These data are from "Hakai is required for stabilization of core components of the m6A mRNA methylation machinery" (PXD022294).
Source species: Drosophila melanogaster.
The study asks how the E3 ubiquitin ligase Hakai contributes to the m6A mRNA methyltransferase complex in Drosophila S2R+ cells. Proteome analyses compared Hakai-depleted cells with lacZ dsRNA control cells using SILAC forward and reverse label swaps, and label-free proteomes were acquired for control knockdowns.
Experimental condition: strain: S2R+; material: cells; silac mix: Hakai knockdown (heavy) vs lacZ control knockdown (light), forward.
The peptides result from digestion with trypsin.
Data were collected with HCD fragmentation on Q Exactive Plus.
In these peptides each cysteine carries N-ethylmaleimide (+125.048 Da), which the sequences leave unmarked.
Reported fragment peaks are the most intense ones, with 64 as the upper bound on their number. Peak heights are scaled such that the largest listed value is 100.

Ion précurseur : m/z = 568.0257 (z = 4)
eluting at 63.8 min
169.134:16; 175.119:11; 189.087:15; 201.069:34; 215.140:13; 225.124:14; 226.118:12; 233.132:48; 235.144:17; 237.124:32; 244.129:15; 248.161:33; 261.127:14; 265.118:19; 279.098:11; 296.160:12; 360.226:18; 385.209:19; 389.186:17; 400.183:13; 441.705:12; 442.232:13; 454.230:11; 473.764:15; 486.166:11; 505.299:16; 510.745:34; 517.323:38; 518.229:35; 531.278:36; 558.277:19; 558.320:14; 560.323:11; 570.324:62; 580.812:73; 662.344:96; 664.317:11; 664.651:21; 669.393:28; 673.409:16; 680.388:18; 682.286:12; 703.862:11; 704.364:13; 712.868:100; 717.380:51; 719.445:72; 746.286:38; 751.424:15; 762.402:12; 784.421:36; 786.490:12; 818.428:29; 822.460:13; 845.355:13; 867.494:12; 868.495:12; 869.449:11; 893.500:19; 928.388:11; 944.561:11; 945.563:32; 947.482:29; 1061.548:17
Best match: M(+15.99)IQECVTYVDKTPDKETK, very strong
PTMs: oxidation on M1 | Theoretical neutral mass: 2268.0654 Da | Precursor mass error: +3.7 ppm | Explained intensity: 51% | Protein match: GH11341p (Rpn5, Q9V3Z4) | Location: 104-121 | Organism: Drosophila melanogaster | Neutral mass: 2268.074 Da
Ion assignments: 712.868 -> y12(2+); 662.344 -> y11(2+); 580.812 -> y10(2+); 717.380 -> y6; 233.132 -> a2; 746.286 -> b5; 531.278 -> y9(2+); 518.229 -> b4; 248.161 -> y2; 237.124 -> TY-CO internal; 818.428 -> y7; 265.118 -> TY internal; 389.186 -> b3; 1061.548 -> y9; 505.299 -> y4; 244.129 -> DK internal; 473.764 -> y8(2+); 261.127 -> b2; 845.355 -> b6; 442.232 -> DKTP internal; 704.364 -> y12-H2O(2+) M+1; 682.286 -> b5-CH4SO; 762.402 -> y13(2+); 486.166 -> QEC internal; 928.388 -> b7-H2O; 703.862 -> y12-H2O(2+); 454.230 -> b4-CH4SO